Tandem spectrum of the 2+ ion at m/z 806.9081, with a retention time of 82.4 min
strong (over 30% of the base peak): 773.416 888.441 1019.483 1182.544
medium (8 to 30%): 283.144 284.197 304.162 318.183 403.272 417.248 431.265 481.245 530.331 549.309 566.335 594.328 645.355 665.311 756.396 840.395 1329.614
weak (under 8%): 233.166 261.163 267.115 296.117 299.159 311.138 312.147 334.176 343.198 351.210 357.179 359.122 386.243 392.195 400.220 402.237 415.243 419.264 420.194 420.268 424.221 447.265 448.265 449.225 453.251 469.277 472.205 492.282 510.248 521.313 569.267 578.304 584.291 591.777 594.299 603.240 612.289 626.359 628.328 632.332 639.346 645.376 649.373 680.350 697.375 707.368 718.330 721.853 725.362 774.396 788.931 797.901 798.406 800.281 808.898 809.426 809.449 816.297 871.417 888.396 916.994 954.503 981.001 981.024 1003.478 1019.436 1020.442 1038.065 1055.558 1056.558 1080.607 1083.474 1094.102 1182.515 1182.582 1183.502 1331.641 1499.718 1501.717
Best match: LGLFYMDQDLIER - 99%
Theoretical neutral mass: 1611.7967 Da
Intensity explained: 78%
Bond coverage: 11 of 12
Neutral mass: 1611.802 Da
Order taken from the database: E12-R13
Peak identities: 304.162 = y2 | 417.248 = y3 | 530.331 = y4 | 645.355 = y5 | 773.416 = y6 | 888.441 = y7 | 1019.483 = y8 | 510.248 = y8^2+ | 1182.544 = y9 | 591.777 = y9^2+ | 1329.614 = y10 | 665.311 = y10^2+ | 721.853 = y11^2+ | 1499.718 = y12 | 284.197 = b3 | 431.265 = b4 | 594.328 = b5 | 725.362 = b6 | 840.395 = b7 | 1083.474 = b9 | 400.220 = y3-NH3 | 628.328 = y5-NH3 | 756.396 = y6-NH3 | 871.417 = y7-NH3 | 403.272 = a4 | 566.335 = a5 | 697.375 = a6 | 797.901 = precursor-H2O^2+ | 283.144 = internal-FY-CO | 311.138 = internal-FY | 318.183 = internal-GLF | 357.179 = internal-QDL | 359.122 = internal-DQD | 424.221 = internal-LFY | 472.205 = internal-DQDL | 481.245 = internal-GLFY | 798.406 = precursor-H2O^2+ isotope

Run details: Sample: Adineta vaga. Recorded for this sample: material: whole animal soluble protein extract. Digestion protease: trypsin. The spectra were recorded on timsTOF Pro.